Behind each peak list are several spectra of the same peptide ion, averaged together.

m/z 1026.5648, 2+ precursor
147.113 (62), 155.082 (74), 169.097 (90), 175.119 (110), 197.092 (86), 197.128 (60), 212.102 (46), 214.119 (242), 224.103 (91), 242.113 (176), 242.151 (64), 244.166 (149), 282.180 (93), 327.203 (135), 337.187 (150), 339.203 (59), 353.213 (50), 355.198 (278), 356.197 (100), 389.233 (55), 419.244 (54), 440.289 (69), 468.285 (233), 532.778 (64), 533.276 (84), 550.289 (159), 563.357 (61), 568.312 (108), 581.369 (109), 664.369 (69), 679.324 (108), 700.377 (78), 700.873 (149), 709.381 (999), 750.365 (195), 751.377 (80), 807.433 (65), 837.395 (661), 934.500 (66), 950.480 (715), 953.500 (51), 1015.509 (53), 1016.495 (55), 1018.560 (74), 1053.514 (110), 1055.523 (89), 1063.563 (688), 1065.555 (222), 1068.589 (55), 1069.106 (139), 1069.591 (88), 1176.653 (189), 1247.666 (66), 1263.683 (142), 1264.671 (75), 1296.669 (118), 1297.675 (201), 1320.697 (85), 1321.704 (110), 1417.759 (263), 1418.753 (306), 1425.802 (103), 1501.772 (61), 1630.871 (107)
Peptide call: LN[Deamidated]EVDLVLHSLEQITVTK (confidence 60%)
Marked peaks:
y1+ 147.113
b17++ 953.500
y9+ 1018.560

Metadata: Source species: Escherichia coli. Acquired with HCD fragmentation.